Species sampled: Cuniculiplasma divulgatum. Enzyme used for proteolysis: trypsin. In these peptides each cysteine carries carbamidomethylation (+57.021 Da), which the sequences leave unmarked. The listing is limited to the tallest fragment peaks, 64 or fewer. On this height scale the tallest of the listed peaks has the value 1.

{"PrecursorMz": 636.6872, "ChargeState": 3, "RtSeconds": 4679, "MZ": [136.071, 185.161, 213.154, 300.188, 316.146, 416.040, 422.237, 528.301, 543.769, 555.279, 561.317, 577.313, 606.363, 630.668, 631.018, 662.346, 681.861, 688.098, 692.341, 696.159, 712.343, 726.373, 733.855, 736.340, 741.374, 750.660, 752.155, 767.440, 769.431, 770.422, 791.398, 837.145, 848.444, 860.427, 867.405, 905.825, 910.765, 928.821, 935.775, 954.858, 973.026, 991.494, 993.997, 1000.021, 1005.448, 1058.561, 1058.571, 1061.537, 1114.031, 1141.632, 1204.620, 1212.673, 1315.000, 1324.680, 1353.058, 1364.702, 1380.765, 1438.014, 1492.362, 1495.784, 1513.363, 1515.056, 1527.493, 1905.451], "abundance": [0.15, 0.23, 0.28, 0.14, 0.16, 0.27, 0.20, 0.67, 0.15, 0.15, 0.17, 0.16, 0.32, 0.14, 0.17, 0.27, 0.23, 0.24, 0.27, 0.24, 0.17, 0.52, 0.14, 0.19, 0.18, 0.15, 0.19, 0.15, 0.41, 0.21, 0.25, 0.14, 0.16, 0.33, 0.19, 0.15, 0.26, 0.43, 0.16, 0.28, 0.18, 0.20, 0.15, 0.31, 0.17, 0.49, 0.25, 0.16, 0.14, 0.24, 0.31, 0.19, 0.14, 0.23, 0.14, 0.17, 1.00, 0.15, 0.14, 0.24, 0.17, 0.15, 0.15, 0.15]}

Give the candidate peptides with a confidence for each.
IVSLDPAASATLYAIGAFK
Chance of being right: 0.99

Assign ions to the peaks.
b3 (300.188); y4 (422.237); b5 (528.301); y6 (606.363); parent-NH3+++ (631.018); y14-H2O++ (681.861); b8 (767.440); y7 (769.431); y17++ (848.444); y11 (1141.632); y12 (1212.673); y14 (1380.765); y15 (1495.784)

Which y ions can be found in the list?
y4, y6, y7, y11, y12, y14, y15 and y17.

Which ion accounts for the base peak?
m/z 1380.765 is y14: the last 14 residues (PAASATLYAIGAFK), charge 1+.